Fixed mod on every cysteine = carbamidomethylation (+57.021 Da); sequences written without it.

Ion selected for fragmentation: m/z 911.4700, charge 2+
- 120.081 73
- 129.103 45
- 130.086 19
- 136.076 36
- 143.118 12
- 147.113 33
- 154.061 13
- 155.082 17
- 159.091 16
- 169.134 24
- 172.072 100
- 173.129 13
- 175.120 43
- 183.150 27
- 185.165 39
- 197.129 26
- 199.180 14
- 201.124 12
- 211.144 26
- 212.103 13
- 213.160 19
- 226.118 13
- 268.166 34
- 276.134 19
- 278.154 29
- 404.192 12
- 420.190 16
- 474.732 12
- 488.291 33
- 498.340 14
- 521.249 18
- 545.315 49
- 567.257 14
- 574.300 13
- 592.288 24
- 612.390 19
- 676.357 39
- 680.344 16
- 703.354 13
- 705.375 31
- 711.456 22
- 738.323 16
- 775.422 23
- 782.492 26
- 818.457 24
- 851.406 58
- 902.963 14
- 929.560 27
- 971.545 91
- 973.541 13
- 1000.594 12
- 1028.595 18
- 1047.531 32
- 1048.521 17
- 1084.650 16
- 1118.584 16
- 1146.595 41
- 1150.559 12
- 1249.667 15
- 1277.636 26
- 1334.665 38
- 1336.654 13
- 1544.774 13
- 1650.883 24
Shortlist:
1) [Acetyl]-EFQQYLPVVMGPLMK - almost certain
Mods: acetylation on the N-terminus
Elemental formula: C85H132N18O22S2
Precursor mass error: +2.7 ppm
Taxon: Homo sapiens
Annotation: y1 +K 147.113, y2 +M 278.154, y4 +PL 488.291, y5 +G 545.315, y6 +M 676.357, y7 +V 775.422, y9 +PV 971.545, y10 +L 1084.650, y14 1650.883, b5 738.323, b6 +L 851.406, b8 +PV 1047.531, b9 +V 1146.595, b10 +M 1277.636, b11 +G 1334.665, b13 +PL 1544.774, y1-H2O 129.103, y1-NH3 130.086, p-NH3++ 902.963, internal-GP 155.082, internal-PV-CO 169.134, internal-LP-CO 183.150, internal-PV 197.129, internal-LP 211.144, internal-GPL 268.166, internal-FQ 276.134, internal-FQQ 404.192, internal-QQY 420.190, internal-FQQY 567.257, F immonium 120.081, Y immonium 136.076

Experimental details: Species of origin: Homo sapiens. Experimental condition: run type: fraction series; strain: HEK293; material: cells; dose: 250 µg peptide; fraction: 05. Proteins were digested with trypsin. The spectra were recorded with HCD fragmentation.